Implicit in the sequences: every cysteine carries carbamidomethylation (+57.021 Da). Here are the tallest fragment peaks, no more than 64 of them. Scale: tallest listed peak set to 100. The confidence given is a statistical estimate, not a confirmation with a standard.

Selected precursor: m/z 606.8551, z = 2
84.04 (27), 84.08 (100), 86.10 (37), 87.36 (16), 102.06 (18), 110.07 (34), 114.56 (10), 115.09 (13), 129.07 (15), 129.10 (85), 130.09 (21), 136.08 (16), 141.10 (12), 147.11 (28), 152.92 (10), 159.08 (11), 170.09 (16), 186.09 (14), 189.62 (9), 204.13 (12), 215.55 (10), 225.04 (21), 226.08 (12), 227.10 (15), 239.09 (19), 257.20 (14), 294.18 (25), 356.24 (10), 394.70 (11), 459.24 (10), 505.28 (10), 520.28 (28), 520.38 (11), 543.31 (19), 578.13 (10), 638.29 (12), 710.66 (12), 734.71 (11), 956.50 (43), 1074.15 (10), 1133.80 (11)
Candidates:
#1 KKPEPIPEFK	90%
Formula: C58H93N13O15
Theoretical neutral mass: 1211.6914 Da
Share of listed intensity explained: 52%
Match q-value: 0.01
From protein: NADPH--cytochrome P450 reductase (POR, A0A671WTI9)
Location: 94-103
Protein's organism: Sparus aurata
Observed mass: 1211.696 Da
Order taken from the database: P3-I6, P7-E8
Assignments: Imm-E-H2O (84.04), Imm-K-NH3 (84.08), Imm-L/I (86.10), Imm-E (102.06), y1-H2O (129.10), y1-NH3 (130.09), y1 (147.11), b2 (257.20), y2 (294.18), y4 (520.28), y8 (956.50)

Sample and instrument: Material from Sparus aurata was analysed. Sample conditions: material: liver; trial: overcrowding; time: 54 days. For digestion, trypsin was used. Run on Q Exactive.